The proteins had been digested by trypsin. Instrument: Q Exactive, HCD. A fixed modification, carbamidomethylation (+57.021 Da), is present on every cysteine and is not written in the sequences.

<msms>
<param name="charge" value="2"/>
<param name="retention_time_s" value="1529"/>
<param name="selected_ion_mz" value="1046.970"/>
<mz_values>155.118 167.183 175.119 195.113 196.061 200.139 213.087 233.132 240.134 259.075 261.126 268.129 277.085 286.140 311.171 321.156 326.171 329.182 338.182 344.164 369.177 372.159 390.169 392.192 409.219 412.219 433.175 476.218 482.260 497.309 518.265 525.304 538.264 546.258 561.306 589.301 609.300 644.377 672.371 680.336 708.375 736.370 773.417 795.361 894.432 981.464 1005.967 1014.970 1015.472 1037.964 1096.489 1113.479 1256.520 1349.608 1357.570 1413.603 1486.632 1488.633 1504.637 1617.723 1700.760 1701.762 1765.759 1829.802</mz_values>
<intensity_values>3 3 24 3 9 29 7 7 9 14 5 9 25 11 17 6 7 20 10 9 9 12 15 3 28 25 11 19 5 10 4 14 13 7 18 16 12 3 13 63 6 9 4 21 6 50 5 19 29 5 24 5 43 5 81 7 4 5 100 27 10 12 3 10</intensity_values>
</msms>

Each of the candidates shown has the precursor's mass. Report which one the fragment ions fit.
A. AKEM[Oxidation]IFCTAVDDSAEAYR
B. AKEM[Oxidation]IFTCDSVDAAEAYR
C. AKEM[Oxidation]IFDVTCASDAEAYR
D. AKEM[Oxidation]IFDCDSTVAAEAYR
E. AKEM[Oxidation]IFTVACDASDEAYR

It is B, AKEM[Oxidation]IFTCDSVDAAEAYR.

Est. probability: 99%
Peaks accounted for: y1 = 175.119, y2 = 338.182, y3 = 409.219, y4 = 538.264, y5 = 609.300, y6 = 680.336, y7 = 795.361, y8 = 894.432, y9 = 981.464, y10 = 1096.489, y11 = 1256.520, y12 = 1357.570, y13 = 1504.637, y14 = 1617.723, b2 = 200.139, b3 = 329.182, b4 = 476.218, b5 = 589.301, b6 = 736.370, b12 = 1413.603, y2-NH3 = 321.156, y3-NH3 = 392.192, y13-H2O = 1486.632, y15-CH4SO = 1700.760, y16-CH4SO = 1829.802, b3-H2O = 311.171, b4-CH4SO = 412.219, b5-CH4SO = 525.304, b6-CH4SO = 672.371, b7-CH4SO = 773.417, b12-CH4SO = 1349.608, a5 = 561.306, a6 = 708.375, p-CH4SO++ = 1014.970, p-H2O++ = 1037.964, int(M[Oxidation]I-CO) = 233.132, int(EM[Oxidation]-H2O) = 259.075, int(M[Oxidation]I) = 261.126, int(EM[Oxidation]) = 277.085, int(VDA) = 286.140, int(EM[Oxidation]I-H2O) = 372.159, int(EM[Oxidation]I) = 390.169, int(KEM[Oxidation]I) = 518.265, p-CH4SO++ 13C = 1015.472, y15-CH4SO 13C = 1701.762